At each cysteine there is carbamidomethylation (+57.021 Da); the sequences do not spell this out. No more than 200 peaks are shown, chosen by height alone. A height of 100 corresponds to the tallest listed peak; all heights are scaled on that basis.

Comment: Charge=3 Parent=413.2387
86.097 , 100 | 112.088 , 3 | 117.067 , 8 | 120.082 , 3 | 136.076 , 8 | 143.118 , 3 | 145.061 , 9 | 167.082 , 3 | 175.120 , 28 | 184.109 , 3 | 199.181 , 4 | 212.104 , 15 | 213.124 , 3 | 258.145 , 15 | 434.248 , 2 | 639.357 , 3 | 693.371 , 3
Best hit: SGLLPNPLRDR (fairly high)
Elemental formula: C53H92N18O16
Theoretical neutral mass: 1236.6939 Da
Error: +0.3 ppm
Bonds covered: 4 of 10
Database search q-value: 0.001
Order taken from the database: S1-G2, P5-D10
Ion assignments:
  86.097 imm(L/I)
  112.088 imm(R-NH3)
  117.067 a2
  145.061 b2
  175.120 y1
  184.109 internal-PN-CO
  212.104 internal-PN
  258.145 b3
  434.248 y7++
  639.357 y5-NH3
  693.371 internal-PNPLRD

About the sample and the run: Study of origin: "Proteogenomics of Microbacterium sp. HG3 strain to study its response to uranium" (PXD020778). The biological source of the sample is Microbacterium sp. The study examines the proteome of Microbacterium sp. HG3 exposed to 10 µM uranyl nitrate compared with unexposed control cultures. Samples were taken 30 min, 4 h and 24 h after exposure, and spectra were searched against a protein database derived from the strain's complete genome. The sample: strain: HG3. Proteolysis was carried out with trypsin. Acquired on Q Exactive HF.